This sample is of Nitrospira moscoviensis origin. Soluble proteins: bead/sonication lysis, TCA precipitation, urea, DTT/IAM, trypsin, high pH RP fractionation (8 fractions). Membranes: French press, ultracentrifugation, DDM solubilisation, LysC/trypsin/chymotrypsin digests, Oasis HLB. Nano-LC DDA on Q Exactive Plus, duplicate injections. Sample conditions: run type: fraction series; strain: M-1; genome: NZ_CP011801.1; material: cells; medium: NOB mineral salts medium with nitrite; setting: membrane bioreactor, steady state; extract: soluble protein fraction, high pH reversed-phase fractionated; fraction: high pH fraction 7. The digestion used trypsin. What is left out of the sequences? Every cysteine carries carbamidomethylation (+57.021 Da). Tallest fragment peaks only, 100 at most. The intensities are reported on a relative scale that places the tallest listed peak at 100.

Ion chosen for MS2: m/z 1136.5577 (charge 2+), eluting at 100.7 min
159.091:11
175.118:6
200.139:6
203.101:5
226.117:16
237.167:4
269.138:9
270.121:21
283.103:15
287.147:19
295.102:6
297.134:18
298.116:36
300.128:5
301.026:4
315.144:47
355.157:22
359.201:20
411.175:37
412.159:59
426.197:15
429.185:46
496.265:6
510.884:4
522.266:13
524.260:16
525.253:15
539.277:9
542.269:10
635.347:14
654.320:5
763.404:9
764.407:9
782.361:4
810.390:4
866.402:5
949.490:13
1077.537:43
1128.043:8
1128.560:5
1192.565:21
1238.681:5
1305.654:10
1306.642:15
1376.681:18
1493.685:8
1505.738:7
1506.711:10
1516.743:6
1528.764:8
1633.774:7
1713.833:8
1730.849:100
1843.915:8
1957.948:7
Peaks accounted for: y2 +PS = 203.101; y3 +R = 359.201; y4 +Y = 522.266; y5 +L = 635.347; y6 +Q = 763.404; y7 +W = 949.490; y8 +Q = 1077.537; y9 +D = 1192.565; y10 +I = 1305.654; y11 +A = 1376.681; y12 +E = 1505.738; y13 +Q = 1633.774; y14 +P = 1730.849; y15 +L = 1843.915; y16 +N = 1957.948; b2 +QW = 315.144; b3 +N = 429.185; b4 +L = 542.269; y14-NH3 = 1713.833; b2-H2O = 297.134; b2-NH3 = 298.116; b3-H2O = 411.175; b3-NH3 = 412.159; b4-H2O = 524.260; b4-NH3 = 525.253; a2 = 287.147; precursor-NH3²⁺ = 1128.043; internal PQ = 226.117; internal PQE = 355.157; internal PQEA = 426.197; internal PQEAI = 539.277; imm W = 159.091
Suggested sequence: QWNLPQEAIDQWQLYRPS
Confidence: 0.99
Mods: none; Chemical formula: C104H150N28O30; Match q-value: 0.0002; Neutral mass: 2271.101 Da; Residues whose order the peaks leave open: Q1-W2, P17-S18